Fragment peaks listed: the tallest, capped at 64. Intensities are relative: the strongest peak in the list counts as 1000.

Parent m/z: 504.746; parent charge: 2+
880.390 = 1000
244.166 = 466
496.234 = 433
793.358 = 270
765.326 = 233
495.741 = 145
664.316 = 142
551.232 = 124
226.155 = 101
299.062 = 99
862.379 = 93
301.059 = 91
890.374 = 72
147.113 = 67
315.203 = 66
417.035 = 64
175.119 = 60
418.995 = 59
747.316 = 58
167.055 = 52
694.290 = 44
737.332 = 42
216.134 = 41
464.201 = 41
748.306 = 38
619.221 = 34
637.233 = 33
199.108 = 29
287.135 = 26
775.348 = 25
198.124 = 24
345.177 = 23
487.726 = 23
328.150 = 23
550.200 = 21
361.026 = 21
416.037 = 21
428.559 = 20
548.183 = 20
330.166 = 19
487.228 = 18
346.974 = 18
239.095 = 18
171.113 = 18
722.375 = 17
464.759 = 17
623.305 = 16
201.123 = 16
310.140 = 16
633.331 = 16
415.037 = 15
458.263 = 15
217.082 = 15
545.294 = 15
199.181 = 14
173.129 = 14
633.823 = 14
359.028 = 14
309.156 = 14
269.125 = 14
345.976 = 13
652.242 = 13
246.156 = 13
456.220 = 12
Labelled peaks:
147.113  y1 +K
244.166  y2 +P
315.203  y3 +A
464.201  y4 +C(+45.99)
551.232  y5 +S
664.316  y6 +L
793.358  y7 +E
880.390  y8 +S
216.134  b2 +KS
345.177  b3 +E
458.263  b4 +L
545.294  b5 +S
694.290  b6 +C(+45.99)
765.326  b7 +A
862.379  b8 +P
226.155  y2-H2O
775.348  y7-H2O
198.124  b2-H2O
199.108  b2-NH3
328.150  b3-NH3
747.316  b7-H2O
748.306  b7-NH3
737.332  a7
495.741  precursor-H2O²⁺
496.234  precursor-NH3²⁺
173.129  internal LS-CO
201.123  internal LS
217.082  internal SE
330.166  internal SEL
Proposed sequence: KSELSC(+45.99)APK
Estimated confidence: confident
PTMs: methylthio (MMTS) blocking on C6
Calculated mass: 1007.4780 Da
Source protein: Coronin-1C (Coro1c, Q9WUM4)
Species: Mus musculus

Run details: This sample is of Mus musculus origin. The sample: strain: TSGFP trophoblast stem cell line; material: trophoblast stem cells; genotype: Tbl1x-3xFlag overexpression; treatment: PD0325901; dose: 3 µM; extract: anti-FLAG co-immunoprecipitation of nuclear extract, on-bead digest; method: Orbitrap Fusion Lumos. Cleaved with trypsin. Which fragmentation method? HCD.